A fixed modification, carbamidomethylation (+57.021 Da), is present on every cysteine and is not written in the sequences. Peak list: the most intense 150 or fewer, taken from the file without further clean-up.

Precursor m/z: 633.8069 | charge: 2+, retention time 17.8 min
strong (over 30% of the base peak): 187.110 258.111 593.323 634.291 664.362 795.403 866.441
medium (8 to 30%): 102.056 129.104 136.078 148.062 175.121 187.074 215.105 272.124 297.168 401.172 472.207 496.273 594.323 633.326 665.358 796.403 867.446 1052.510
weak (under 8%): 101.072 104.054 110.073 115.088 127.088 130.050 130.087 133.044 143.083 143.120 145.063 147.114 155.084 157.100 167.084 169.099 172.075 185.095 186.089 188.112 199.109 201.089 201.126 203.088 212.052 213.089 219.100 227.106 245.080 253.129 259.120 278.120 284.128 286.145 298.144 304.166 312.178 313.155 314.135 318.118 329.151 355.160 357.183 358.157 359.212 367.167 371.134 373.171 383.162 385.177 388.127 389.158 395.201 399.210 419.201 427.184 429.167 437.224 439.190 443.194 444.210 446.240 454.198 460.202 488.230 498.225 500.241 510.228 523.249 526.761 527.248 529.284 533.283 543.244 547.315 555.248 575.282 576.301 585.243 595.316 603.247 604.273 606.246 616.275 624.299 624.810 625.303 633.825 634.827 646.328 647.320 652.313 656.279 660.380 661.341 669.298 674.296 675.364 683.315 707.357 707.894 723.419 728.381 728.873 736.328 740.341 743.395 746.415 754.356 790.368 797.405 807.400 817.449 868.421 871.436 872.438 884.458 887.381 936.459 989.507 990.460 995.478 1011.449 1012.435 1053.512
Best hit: DVGEAMAPPSHR
Probability correct: 99%
Formula: C52H83N17O18S | Error: +13.4 ppm | Bond coverage: 11 of 11 | Source protein: Proline-, glutamic acid- and leucine-rich protein 1 (PELP1, Q8IZL8) | Position in protein: 500-511 | Organism: Homo sapiens | Precursor neutral mass: 1265.599 Da | Residues the ladder does not order: none
Assignments: 102.056: imm(E), 104.054: imm(M), 110.073: imm(H), 129.104: internal VG-CO, 157.100: internal VG, 167.084: internal PS-H2O, 169.099: internal AP, 175.121: y1+, 185.095: internal PS, 187.074: internal GE, 187.110: a2+, 188.112: a2+ isotope, 201.089: internal EA, 203.088: internal AM, 215.105: b2+, 258.111: internal GEA, 272.124: b3+, 286.145: internal VGE, 312.178: y2+, 357.183: internal VGEA, 383.162: b4-H2O+, 399.210: y3+, 401.172: b4+, 454.198: b5-H2O+, 472.207: b5+, 496.273: y4+, 526.761: y10++, 576.301: y11++, 585.243: b6-H2O+, 593.323: y5+, 594.323: y5+ isotope, 603.247: b6+, 624.810: precursor-H2O++, 656.279: b7-H2O+, 664.362: y6+, 674.296: b7+, 795.403: y7+, 796.403: y7+ isotope, 797.405: y7+ 2nd isotope, 866.441: y8+, 867.446: y8+ isotope, 995.478: y9+, 1052.510: y10+, 1053.512: y10+ isotope

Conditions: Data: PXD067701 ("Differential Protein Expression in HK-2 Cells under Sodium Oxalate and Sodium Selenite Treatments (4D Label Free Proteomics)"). The sample comes from Homo sapiens. Recorded for this sample: strain: HK-2; material: cells; treatment: sodium oxalate. Enzymatic digestion was performed using trypsin. Acquisition: HCD on Q Exactive.